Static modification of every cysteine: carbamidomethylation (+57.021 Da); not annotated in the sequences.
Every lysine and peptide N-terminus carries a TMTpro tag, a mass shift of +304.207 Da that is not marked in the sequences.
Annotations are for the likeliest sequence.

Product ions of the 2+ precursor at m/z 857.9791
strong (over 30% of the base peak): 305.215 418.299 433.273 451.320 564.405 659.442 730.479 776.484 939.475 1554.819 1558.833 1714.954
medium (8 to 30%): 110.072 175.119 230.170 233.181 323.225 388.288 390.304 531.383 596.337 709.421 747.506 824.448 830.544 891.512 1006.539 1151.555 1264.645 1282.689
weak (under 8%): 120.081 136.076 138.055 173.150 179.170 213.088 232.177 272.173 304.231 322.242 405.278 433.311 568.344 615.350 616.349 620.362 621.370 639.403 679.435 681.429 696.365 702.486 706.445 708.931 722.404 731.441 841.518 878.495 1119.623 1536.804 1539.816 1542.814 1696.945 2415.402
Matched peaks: 451.320 y1, 564.405 y2, 679.435 y3, 776.484 y4, 891.512 y5, 1006.539 y6, 1119.623 y7, 1282.689 y8, 433.273 b1, 596.337 b2, 709.421 b3, 824.448 b4, 939.475 b5, 1151.555 b7, 1264.645 b8, 433.311 y1-18, 405.278 a1, 568.344 a2, 681.429 a3, 1714.954 precursor, 213.088 DP internal, 136.076 immonium Y, 305.215 intact tag
Top hit: QYLDDPDLK, probability 0.99
Calculated mass: 1713.9434 Da
Mass error: +0.1 ppm
Matched intensity: 55%
Bonds covered: 8 of 8
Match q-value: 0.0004
From protein: DNA (cytosine-5)-methyltransferase (DNMT1, A0A9F2QUU8)
Protein positions: 259-267
Taxon: Python bivittatus
Order not fixed by the main ion series: none

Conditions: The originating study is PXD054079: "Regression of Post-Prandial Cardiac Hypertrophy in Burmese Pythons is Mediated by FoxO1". Sample origin: Python bivittatus. The sample: material: heart ventricle tissue; mixed: pooled feeding timepoints (TMT multiplex). The protease here was trypsin. The spectra were recorded on Q Exactive HF-X. Multiply charged fragments may be listed at their singly charged m/z, since the data were charge-deconvoluted.